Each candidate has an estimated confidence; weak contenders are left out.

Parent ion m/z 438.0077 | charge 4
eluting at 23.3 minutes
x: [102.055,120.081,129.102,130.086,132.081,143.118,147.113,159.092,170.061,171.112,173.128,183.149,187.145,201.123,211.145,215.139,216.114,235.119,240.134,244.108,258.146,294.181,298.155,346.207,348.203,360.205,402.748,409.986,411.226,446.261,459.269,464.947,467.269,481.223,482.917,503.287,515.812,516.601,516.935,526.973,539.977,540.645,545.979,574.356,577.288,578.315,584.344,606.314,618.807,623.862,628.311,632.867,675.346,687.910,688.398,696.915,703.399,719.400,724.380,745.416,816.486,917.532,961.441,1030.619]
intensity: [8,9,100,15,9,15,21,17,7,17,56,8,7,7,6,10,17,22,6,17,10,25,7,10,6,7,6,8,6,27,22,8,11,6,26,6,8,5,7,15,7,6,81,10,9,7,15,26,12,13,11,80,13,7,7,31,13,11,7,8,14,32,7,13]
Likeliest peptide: LGWKPHITLEKGLEK, probability 99%
Mods: none; Formula: C82H133N21O21; Error: +1.8 ppm; Cleavages seen: 12 of 14; Taxon: Akkermansia muciniphila; Observed mass: 1748.002 Da; Residues whose order the peaks leave open: G12-E14
Annotated peaks: [(102.055, "imm(E)"), (129.102, "y(1)-H2O"), (130.086, "y(1)-NH3"), (143.118, "a(2)"), (147.113, "y(1)"), (159.092, "imm(W)"), (171.112, "b(2)"), (187.145, "internal IT-CO"), (215.139, "internal IT"), (216.114, "internal GW-CO"), (235.119, "internal PH"), (244.108, "internal GW"), (258.146, "y(2)-H2O"), (348.203, "internal PHI"), (360.205, "b(6) 2+"), (446.261, "y(4)"), (459.269, "y(8) 2+"), (464.947, "y(12) 3+"), (467.269, "b(8) 2+"), (515.812, "y(9) 2+"), (526.973, "y(13) 3+"), (545.979, "y(14) 3+"), (574.356, "y(5)"), (584.344, "y(10) 2+"), (623.862, "y(11)-H2O 2+"), (632.867, "y(11) 2+"), (687.910, "y(12)-H2O 2+"), (688.398, "y(12)-NH3 2+"), (696.915, "y(12) 2+"), (703.399, "y(6)"), (719.400, "b(6)"), (816.486, "y(7)"), (917.532, "y(8)"), (1030.619, "y(9)")]

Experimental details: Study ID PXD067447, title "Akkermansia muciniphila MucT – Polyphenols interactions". This sample is of Akkermansia muciniphila ATCC BAA-835 origin. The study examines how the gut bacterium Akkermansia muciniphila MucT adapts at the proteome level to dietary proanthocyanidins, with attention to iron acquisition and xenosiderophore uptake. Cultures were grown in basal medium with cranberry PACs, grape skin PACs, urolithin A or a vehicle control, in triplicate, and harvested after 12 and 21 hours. Sample details: strain: MucT (ATCC BAA-835); material: cells; medium: basal medium; treatment: vehicle control; time: 12 h. The enzyme used for digestion was trypsin. MS2 spectra: HCD, acquired on Orbitrap Exploris 480.